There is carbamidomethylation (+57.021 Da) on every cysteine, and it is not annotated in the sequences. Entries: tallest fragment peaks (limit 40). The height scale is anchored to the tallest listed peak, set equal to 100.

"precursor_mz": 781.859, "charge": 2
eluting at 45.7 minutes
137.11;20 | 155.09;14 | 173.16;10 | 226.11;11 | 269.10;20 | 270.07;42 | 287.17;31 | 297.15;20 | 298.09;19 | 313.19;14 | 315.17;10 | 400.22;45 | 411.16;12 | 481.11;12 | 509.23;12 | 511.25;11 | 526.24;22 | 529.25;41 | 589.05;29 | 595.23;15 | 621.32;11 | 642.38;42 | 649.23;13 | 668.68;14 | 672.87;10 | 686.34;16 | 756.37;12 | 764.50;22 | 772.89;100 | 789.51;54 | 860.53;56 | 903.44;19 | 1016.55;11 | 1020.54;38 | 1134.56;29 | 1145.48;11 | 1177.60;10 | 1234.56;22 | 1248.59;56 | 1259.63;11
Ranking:
  QWNNCAFLESSAK[Label:13C(6)15N(2)], 99%
PTMs: a heavy SILAC label on K13; Chemical formula: C61[13C]6H99N17[15N]2O22S; Bonds covered: 11 of 12; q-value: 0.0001
Fragment assignments:
137.11  y1-H2O
155.09  y1
226.11  y2
287.17  a2
297.15  b2-H2O
313.19  y3
315.17  b2
400.22  y4
411.16  b3-H2O
526.24  b4-NH3
529.25  y5
642.38  y6
686.34  b5-NH3
756.37  b6-H2O
772.89  prec-H2O++
789.51  y7
860.53  y8
903.44  b7-H2O
1016.55  b8-H2O
1020.54  y9
1134.56  y10
1145.48  b9-H2O
1248.59  y11

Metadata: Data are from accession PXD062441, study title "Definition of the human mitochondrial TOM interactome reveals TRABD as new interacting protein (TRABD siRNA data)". The sample originates from Homo sapiens. SILAC-labelled HEK293 Flp-In T-REx cells, siRNA knockdown for 72 h, equal lysate amounts mixed, urea lysis, reduction/alkylation, tryptic in-solution digestion; Vanquish Neo UHPLC coupled to Orbitrap Ascend Tribrid. Sample details: strain: HEK293 Flp-In T-REx; material: whole cell lysate; medium: SILAC DMEM high glucose with 10% dialyzed FBS; time: 72 h after siRNA transfection; silac mix: TRABD siRNA versus non-targeting siRNA. Protein digestion was performed with trypsin. For these measurements the instrument was Orbitrap Ascend and fragmentation was done by HCD. Fragment m/z values are accurate only to about 0.5.